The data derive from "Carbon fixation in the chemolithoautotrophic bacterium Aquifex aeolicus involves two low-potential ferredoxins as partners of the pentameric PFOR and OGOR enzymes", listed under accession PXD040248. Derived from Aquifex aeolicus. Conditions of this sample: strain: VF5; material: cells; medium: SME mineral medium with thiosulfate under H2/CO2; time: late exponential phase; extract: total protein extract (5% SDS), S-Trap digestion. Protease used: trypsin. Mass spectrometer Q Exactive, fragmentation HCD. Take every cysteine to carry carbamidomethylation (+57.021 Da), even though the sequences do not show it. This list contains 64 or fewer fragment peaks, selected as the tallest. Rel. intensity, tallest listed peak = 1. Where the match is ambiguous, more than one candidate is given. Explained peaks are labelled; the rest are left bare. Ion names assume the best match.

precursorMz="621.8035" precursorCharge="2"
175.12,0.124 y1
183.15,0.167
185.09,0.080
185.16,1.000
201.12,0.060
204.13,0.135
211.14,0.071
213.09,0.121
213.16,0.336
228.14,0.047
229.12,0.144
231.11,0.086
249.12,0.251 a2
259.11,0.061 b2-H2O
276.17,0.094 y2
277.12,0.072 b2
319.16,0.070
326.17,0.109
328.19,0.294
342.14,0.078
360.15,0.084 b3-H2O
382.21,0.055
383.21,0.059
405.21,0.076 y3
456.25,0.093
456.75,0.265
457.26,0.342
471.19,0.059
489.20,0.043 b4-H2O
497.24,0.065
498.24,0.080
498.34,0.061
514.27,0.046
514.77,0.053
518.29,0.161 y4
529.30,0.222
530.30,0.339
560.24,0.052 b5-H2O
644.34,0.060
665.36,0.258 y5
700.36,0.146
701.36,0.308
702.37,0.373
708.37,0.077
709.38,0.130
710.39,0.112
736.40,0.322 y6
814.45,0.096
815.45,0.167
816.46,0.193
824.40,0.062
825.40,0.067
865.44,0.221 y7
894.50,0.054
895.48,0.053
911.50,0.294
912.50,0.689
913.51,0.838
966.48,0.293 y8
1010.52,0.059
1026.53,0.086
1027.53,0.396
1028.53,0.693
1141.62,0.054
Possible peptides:
1. EFTEAFLETR	confident
Modified residues: none
Elemental formula: C56H83N13O19
Calculated mass: 1241.5928 Da
Intensity explained: 18%
Backbone bonds with an ion: 8 of 9
Observed mass: 1241.592 Da